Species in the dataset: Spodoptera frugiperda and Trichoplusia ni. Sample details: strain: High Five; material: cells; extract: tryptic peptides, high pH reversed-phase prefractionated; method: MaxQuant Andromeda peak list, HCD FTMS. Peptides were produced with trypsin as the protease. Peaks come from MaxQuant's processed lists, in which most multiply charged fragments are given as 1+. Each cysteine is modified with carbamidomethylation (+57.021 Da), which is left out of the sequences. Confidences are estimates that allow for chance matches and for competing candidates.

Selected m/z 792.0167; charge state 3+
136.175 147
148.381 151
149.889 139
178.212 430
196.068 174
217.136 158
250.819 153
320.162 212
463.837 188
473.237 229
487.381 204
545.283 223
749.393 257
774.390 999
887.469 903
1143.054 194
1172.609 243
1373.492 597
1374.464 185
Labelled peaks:
545.283 y4
774.390 y6
887.469 y7
1172.609 y10
Rank 1: MNGHSNGDM(+15.99)NGAGDIITQNQQR
Confidence: doubtful, 35%
Not ruled out: M(+15.99)NGHSNGDMNGAGDIITQNQQR, doubtful, 25%
The fragments leave the site open.
Measured neutral mass: 2373.028 Da